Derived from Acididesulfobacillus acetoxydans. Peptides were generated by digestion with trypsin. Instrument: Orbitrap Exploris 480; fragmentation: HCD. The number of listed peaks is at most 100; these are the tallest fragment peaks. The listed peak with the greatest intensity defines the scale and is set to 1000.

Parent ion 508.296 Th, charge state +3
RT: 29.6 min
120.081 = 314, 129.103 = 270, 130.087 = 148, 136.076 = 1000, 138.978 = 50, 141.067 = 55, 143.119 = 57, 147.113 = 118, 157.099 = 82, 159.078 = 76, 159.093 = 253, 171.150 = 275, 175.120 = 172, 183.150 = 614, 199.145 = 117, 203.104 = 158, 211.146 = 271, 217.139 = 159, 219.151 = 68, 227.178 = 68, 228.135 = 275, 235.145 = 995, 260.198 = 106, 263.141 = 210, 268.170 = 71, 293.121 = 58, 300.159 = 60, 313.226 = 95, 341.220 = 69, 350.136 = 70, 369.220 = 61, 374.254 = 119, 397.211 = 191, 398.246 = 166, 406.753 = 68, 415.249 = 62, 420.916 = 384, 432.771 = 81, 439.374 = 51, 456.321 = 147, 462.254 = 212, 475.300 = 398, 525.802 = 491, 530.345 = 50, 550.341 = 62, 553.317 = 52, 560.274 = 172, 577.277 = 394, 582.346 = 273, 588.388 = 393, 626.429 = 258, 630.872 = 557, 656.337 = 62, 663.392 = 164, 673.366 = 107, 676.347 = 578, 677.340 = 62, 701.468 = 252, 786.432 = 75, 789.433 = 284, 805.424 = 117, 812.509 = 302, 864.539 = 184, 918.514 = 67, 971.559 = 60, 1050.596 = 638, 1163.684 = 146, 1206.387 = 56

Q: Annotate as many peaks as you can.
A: y1 +R (175.12); y3 +AK (374.25); y4 +T (475.30); y5 +L (588.39); y6 +L (701.47); y7 +Y (864.54); y7(2+) (432.77); y9 +GE (1050.60); y9(2+) (525.80); y10 +L (1163.68); y10(2+) (582.35); y11(2+) +P (630.87); y11(3+) (420.92); b2 +YV (263.14); a2 (235.15); internal PL-28 (183.15); internal PL (211.15); internal LL (227.18); internal LGE (300.16); internal GEY (350.14); internal PLGE (397.21); internal PLGEY (560.27); immonium Y (136.08)

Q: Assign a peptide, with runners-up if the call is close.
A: YVPLGEYLLTAKR (99%)
Probable co-eluting peptide: GGLLVDVGMR/2 at m/z 508.79, with b3 (228.14); b4 (341.22); y4 (462.25); y5 (577.28); y6 (676.35); y7 (789.43)